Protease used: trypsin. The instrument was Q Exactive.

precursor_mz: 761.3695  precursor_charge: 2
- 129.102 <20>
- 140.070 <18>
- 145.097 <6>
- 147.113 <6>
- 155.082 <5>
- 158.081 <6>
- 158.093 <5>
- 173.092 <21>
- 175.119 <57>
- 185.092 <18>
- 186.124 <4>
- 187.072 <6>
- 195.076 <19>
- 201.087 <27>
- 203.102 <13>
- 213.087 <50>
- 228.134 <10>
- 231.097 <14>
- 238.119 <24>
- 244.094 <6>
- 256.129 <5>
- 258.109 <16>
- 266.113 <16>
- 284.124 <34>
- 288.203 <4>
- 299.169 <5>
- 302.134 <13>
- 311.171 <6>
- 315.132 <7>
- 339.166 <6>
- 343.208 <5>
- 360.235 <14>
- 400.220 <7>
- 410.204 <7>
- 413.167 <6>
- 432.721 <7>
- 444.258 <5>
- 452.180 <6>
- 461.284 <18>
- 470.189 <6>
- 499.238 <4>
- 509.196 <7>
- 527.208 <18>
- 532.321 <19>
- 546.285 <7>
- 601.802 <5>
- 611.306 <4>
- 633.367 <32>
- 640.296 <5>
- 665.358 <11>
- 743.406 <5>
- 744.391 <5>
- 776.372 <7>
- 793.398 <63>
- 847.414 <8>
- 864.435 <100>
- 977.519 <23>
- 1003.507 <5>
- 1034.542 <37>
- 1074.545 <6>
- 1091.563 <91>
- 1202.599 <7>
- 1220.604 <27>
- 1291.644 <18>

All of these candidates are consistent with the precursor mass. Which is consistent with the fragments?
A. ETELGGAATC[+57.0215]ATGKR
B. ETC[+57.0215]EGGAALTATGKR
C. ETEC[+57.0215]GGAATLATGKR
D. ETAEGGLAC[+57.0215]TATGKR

Option D: ETAEGGLAC[+57.0215]TATGKR. b and y ion matches: 9 for A, 7 for B, 6 for C and 16 for D.

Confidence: 0.99
Fragment ions: {"y_1": 175.119, "y_3": 360.235, "y_4": 461.284, "y_5": 532.321, "y_6": 633.367, "y_7": 793.398, "y_8": 864.435, "y_8^2": 432.721, "y_9": 977.519, "y_10": 1034.542, "y_11": 1091.563, "y_11^2": 546.285, "y_12": 1220.604, "y_13": 1291.644, "b_2": 231.097, "b_3": 302.134, "y_1-17": 158.093, "y_3-17": 343.208, "y_4-17": 444.258, "y_7-17": 776.372, "y_8-17": 847.414, "y_11-17": 1074.545, "y_12-18": 1202.599, "y_12-18^2": 601.802, "b_2-18": 213.087, "b_3-18": 284.124, "b_4-18": 413.167, "b_5-18": 470.189, "b_6-18": 527.208, "b_7-18": 640.296, "a_2": 203.102, "int(TA-28)": 145.097, "int(TA-18)": 155.082, "int(TA)": 173.092, "int(GK)": 186.124, "int(EG)": 187.072, "int(AE)": 201.087, "int(GGL)": 228.134, "int(EGG)": 244.094, "int(AEG)": 258.109, "int(GGLA)": 299.169, "int(AEGG)": 315.132}